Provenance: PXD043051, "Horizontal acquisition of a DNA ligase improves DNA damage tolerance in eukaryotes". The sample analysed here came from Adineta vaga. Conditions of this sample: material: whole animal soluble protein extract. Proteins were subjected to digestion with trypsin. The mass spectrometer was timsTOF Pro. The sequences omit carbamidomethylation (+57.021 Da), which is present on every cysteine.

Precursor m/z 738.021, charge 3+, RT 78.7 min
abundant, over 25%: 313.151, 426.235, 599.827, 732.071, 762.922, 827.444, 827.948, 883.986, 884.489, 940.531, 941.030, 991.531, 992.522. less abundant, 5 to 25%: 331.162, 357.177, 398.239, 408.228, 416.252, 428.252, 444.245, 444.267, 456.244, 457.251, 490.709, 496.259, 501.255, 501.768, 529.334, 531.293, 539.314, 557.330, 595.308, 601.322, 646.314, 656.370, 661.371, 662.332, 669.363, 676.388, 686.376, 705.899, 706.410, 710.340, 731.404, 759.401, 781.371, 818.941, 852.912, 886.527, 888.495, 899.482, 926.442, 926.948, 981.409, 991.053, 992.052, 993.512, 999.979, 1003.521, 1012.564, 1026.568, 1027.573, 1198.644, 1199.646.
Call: VNFFDDQNLQPLADWHPR [90%]
Modifications: none
Molecular formula: C101H142N28O29
Intensity explained: 7%
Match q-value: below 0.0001
Neutral mass: 2211.041 Da
Ion assignments: 496.26: y8^2 | 595.31: y4 | 710.34: y5 | 781.37: y6 | 852.91: y14^2 | 926.44: y15^2 | 926.95: y15^2+i | 999.98: y16^2